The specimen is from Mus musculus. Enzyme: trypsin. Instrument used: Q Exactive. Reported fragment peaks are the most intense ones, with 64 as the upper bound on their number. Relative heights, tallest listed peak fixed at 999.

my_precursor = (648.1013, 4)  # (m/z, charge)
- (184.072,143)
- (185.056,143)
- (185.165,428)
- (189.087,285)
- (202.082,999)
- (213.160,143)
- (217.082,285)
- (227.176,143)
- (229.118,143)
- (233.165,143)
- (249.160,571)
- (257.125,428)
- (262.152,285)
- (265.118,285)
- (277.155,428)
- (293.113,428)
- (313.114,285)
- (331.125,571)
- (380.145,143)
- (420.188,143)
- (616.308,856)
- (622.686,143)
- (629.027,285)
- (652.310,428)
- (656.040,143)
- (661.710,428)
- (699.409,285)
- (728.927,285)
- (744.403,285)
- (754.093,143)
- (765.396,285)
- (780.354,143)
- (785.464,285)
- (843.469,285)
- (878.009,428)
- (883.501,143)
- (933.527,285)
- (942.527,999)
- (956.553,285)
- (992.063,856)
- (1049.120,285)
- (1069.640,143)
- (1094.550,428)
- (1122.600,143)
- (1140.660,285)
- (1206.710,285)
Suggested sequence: NSEYLVENALHLHLIVKPVYHT [99%]
Modified residues: none; Elemental formula: C120H185N31O33; Error: +0.4 ppm; Explained intensity: 79%; Bonds covered: 16 of 21; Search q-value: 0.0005; Protein match: BTB/POZ domain-containing protein 17 (Btbd17, Q9DB72); Location: 451-472; Cleavage: one end was not made by the enzyme; Order not shown by the fragments: N1-S2, N8-A9, H11-L12, P18-V19, H21-T22
Interpreted peaks: 202.082 [b2] | 942.527 [y16++] | 616.308 [y5] | 992.063 [y17++] | 249.160 [internal YL-CO] | 331.125 [b3] | 185.165 [internal LV-CO] | 257.125 [y2] | 277.155 [internal YL] | 293.113 [internal EY] | 661.710 [y17+++] | 878.009 [y15++] | 189.087 [internal SE-CO] | 217.082 [internal SE] | 265.118 [internal EY-CO] | 313.114 [b3-H2O] | 699.409 [y18+++] | 728.927 [y12++] | 744.403 [y6] | 785.464 [y13++] | 843.469 [y7] | 933.527 [y16-H2O++] | 956.553 [y8] | 1206.710 [y10] | 184.072 [b2-H2O] | 185.056 [b2-NH3] | 213.160 [internal LV] | 227.176 [internal LI] | 229.118 [internal VE] | 380.145 [internal SEY] | 420.188 [y3] | 1069.640 [y9]